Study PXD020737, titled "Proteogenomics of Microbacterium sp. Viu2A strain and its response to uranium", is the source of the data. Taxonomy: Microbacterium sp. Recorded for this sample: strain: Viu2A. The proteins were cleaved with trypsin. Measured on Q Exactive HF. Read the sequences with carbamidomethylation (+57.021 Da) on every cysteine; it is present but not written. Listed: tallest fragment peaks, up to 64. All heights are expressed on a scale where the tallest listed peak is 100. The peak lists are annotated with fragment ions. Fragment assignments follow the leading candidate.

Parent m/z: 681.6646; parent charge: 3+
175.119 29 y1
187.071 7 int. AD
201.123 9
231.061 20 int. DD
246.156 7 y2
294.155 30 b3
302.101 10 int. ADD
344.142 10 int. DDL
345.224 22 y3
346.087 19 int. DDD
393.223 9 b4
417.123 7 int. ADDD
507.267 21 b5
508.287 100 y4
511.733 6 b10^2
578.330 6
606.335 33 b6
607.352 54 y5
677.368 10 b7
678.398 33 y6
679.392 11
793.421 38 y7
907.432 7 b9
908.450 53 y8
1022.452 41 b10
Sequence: VGHVNVADDDLDDAVYVAR
ID confidence: confident, 99%
Mods: none
Chemical formula: C87H135N25O32
Mass error: +0.7 ppm
Bond coverage: 15 of 18
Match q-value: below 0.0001
Measured neutral mass: 2041.972 Da